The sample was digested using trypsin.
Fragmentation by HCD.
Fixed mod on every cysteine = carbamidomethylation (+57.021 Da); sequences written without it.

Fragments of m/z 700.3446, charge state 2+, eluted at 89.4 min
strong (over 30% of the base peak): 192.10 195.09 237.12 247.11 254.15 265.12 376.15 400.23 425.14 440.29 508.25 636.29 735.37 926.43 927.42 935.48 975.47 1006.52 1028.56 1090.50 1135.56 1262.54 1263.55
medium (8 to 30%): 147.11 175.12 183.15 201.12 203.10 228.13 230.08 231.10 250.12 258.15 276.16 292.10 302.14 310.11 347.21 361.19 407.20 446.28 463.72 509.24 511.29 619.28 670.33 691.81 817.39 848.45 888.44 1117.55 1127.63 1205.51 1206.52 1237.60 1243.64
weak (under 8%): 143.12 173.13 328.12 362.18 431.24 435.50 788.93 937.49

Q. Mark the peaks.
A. 147.11 (y1); 276.16 (y2); 407.20 (y3); 508.25 (y4); 636.29 (y5); 735.37 (y6); 848.45 (y7); 935.48 (y8); 1006.52 (y9); 1135.56 (y10); 265.12 (b2); 258.15 (y2-H2O); 619.28 (y5-NH3); 1117.55 (y10-H2O); 247.11 (b2-H2O); 376.15 (b3-H2O); 975.47 (b9-H2O); 237.12 (a2); 302.14 (int TEA)

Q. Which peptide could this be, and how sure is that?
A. YTEASLVQTMEK, near certain
Probably mixed in: HGDDSAFGAYFGR (2+, m/z 700.31): 175.12 (y1); 195.09 (b2); 310.11 (b3); 425.14 (b4); 670.33 (y6); 817.39 (y7); 888.44 (y8); 1090.50 (y10); 1205.51 (y11); 1262.54 (y12)